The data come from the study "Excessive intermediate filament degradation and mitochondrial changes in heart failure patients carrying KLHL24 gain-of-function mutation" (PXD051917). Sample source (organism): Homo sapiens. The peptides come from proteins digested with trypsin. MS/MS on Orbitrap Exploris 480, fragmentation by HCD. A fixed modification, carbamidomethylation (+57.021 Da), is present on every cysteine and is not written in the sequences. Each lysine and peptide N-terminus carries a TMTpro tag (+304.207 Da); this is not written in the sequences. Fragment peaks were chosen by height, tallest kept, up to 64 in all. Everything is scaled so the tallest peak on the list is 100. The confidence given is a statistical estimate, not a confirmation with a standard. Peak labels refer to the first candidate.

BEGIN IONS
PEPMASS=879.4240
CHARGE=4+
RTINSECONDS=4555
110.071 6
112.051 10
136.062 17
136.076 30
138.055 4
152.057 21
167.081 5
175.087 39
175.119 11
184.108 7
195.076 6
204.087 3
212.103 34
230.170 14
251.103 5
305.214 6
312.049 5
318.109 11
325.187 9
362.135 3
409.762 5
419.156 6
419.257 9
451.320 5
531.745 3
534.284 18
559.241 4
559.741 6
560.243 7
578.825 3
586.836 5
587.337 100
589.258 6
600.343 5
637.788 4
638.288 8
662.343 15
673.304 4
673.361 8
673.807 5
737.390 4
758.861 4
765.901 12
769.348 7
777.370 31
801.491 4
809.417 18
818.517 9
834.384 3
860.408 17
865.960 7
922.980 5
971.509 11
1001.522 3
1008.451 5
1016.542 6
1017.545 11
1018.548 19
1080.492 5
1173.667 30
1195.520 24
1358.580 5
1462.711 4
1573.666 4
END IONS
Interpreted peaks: 136.08 is Y immonium, 175.12 is y1, 184.11 is internal NP-CO, 212.10 is internal NP, 305.21 is tag ion, 318.11 is internal W(+15.99)D, 325.19 is internal PNL, 409.76 is y4++, 419.16 is internal DTW(+15.99), 419.26 is b1, 534.28 is b2, 578.83 is y8-NH3++, 587.34 is y8++, 662.34 is b3, 673.36 is y10++, 737.39 is y11++, 765.90 is y12++, 777.37 is b4, 801.49 is y4-NH3, 809.42 is y13++, 818.52 is y4, 860.41 is b5-H2O, 865.96 is y14++, 922.98 is y15++, 971.51 is y16++, 1080.49 is b6, 1173.67 is y8, 1195.52 is b7, 1358.58 is b8, 1573.67 is b10
Putative IDs: {"NDQDTW(+15.99)DYTNPNLSGQGDPGSNPNKR": 0.75, "none of these": 0.25}